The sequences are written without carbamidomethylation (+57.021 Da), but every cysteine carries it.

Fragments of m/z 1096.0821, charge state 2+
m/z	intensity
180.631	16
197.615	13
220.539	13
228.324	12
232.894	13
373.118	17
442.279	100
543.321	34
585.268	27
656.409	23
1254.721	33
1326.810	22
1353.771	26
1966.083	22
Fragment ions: 442.279 is y4; 543.321 is y5; 656.409 is y6; 1254.721 is y12; 1353.771 is y13; 373.118 is PDC internal; 585.268 is PDCIV internal
Best hit: (pyro)-QQLPDCIVGEEGLILTPLGR, probability 0.90
Molecular formula: C96H159N25O31S; Monoisotopic mass: 2190.1355 Da; Mass error: +6.5 ppm; Protein: Sphingomyelin phosphodiesterase 4 (Smpd4, Q6ZPR5); Position in protein: 650-669; Protein's organism: Mus musculus; Precursor neutral mass: 2190.150 Da; Order not fixed by the main ion series: Q1-I7, G9-I14, P17-R20

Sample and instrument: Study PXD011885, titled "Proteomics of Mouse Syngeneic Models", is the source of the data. Derived from Mus musculus. Experimental condition: strain: F9; tumor type: teratocarcinoma; extract: membrane-enriched fraction. The digest was prepared with trypsin. Fragmentation by HCD; spectra measured on Q Exactive.